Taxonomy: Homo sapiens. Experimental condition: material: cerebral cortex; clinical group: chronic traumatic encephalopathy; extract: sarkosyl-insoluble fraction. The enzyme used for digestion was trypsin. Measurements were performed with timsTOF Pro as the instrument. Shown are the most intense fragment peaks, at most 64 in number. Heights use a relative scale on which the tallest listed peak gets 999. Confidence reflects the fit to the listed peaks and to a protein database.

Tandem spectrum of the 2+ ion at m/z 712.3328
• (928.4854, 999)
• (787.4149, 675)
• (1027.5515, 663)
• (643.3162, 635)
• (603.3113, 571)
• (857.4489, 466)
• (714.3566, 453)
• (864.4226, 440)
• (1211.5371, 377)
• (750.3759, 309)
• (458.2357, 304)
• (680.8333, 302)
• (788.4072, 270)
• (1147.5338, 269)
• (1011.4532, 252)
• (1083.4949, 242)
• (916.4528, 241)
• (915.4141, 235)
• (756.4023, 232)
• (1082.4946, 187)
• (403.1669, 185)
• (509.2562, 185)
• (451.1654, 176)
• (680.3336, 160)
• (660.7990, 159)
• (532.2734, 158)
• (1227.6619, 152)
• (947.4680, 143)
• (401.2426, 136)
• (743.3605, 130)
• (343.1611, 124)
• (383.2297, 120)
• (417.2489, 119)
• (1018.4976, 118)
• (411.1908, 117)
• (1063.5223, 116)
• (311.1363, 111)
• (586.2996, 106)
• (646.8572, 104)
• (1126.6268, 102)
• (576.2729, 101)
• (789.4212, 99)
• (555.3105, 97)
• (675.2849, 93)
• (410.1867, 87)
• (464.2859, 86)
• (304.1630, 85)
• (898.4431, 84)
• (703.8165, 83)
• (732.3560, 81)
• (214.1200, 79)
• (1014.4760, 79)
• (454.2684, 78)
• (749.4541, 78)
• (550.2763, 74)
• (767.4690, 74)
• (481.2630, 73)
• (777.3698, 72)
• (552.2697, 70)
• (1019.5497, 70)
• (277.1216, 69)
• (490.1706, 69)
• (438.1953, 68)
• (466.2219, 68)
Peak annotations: [(410.1867, "b3"), (481.2630, "a4"), (509.2562, "b4"), (552.2697, "y4"), (576.2729, "y9++"), (703.8165, "p-NH3++"), (743.3605, "b6"), (915.4141, "y7"), (1014.4760, "y8")]
Best hit: (fo)-LMHVAYEEFEK - very low, 25% or something unlisted - medium, 75%
Precursor neutral mass: 1422.651 Da